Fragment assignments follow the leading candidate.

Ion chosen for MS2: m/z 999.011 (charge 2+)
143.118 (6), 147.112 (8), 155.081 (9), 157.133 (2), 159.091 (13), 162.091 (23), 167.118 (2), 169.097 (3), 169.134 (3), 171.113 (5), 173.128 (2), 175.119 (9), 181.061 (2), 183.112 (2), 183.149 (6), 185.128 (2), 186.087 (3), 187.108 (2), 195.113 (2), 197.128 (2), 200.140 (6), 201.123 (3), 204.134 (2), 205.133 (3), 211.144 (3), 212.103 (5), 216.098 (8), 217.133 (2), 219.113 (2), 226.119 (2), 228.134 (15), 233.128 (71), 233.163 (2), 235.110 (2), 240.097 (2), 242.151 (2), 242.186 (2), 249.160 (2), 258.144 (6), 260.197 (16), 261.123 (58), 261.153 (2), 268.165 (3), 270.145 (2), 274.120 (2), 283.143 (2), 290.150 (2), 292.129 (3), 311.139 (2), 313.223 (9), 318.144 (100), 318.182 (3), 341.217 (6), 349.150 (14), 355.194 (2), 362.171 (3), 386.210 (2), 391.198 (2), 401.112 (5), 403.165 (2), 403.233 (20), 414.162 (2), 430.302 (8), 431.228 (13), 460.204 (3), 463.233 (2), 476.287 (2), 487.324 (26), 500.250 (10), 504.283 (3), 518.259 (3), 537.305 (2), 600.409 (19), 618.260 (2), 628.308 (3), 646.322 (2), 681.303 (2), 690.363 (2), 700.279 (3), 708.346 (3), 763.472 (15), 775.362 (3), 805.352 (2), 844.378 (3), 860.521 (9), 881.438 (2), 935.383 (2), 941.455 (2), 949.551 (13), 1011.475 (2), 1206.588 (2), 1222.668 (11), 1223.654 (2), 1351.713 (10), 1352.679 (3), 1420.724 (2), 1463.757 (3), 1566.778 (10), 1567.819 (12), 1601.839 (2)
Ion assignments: y1 +K 147.112; y2 +I 260.197; y4 +GI 430.302; y5 +G 487.324; y6 +I 600.409; y7 +Y 763.472; y8 +W 949.551; y10 +C[Carbamidomethyl]L 1222.668; y11 +E 1351.713; b2 +[Delta:H(2)C(2)]-YA 261.123; b3 +G 318.144; b4 +L 431.228; b5 +S 518.259; b6 +Q 646.322; b7 +E 775.362; b8 +C[Carbamidomethyl] 935.383; y2-H2O 242.186; b5-H2O 500.250; b6-H2O 628.308; a1 162.091; a2 233.128; a3 290.150; a4 403.233; internal-GL-CO 143.118; internal-GL 171.113; internal-LS-CO 173.128; internal-LS-H2O 183.112; internal-LS 201.123; internal-SQ 216.098; internal-IGG 228.134; internal-AGL 242.151; internal-GLS 258.144; internal-C[Carbamidomethyl]L 274.120; internal-IGGI 341.217; internal-YIGG 391.198; internal-EC[Carbamidomethyl]L 403.165; internal-C[Carbamidomethyl]LW 460.204; internal-LWY 463.233; Imm-W 159.091
Sequence: [Delta:H(2)C(2)]-YAGLSQEC[Carbamidomethyl]LWYIGGIIK
Assignment confidence: very likely, 90%
PTMs: an acetaldehyde adduct on the N-terminus and carbamidomethylation on C8 | Calculated monoisotopic mass: 1996.0128 Da | Matched intensity: 72% | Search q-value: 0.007 | Neutral mass: 1996.007 Da

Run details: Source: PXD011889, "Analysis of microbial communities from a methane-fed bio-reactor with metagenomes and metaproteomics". Conditions of this sample: organism: bioreactor microbial community (Methylocystis, Pseudoxanthomonas, Meiothermus); treatment: methane with selenate as electron acceptor. Digestion: trypsin. Instrument used: Q Exactive Plus. Fragmentation used: HCD.